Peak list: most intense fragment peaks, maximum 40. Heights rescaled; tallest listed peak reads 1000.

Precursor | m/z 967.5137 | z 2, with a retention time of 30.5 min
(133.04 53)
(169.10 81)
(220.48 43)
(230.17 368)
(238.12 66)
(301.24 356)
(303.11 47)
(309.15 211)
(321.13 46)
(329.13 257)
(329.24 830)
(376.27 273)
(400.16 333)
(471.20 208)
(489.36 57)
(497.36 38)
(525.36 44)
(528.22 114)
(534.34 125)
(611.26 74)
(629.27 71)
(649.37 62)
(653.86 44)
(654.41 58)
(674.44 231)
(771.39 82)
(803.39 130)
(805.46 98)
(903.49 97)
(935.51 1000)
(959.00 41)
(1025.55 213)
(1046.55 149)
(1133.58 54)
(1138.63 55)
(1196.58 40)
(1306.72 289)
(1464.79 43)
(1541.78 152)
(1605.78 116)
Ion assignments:
133.04	imm(C(cam))
230.17	intact tag
301.24	a1
329.24	b1
376.27	y1
489.36	y2
497.36	a3
525.36	b3
654.41	b4
674.44	y4
771.39	y12-64(2+)
803.39	y12(2+)
935.51	prec-64(2+)
1046.55	y7
1133.58	y8
1196.58	b9-64
1541.78	y12-64
1605.78	y12
Match: [TMT6plex]-VPVEM[Oxidation]SPC[Carbamidomethyl]DANIK[TMT6plex], probability 99%
Modified residues: a TMT 6/10/11-plex tag on the N-terminus, oxidation on M5, carbamidomethylation on C8 and a TMT 6/10/11-plex tag on K13
Theoretical neutral mass: 1933.0055 Da
Error: +3.8 ppm
Backbone bonds with an ion: 8 of 12
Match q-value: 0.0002
Organism: Oceanidesulfovibrio marinus
Residues whose order the peaks leave open: P2-V3, P7-D9, A10-N11

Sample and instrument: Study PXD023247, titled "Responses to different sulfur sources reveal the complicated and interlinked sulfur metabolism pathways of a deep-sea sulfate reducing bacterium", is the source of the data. The origin of the sample is Oceanidesulfovibrio marinus. The sample: run type: fraction series; strain: CS1; material: cells. Proteins were cut into peptides with trypsin. The spectra come from Q Exactive Plus, and fragmentation was by HCD.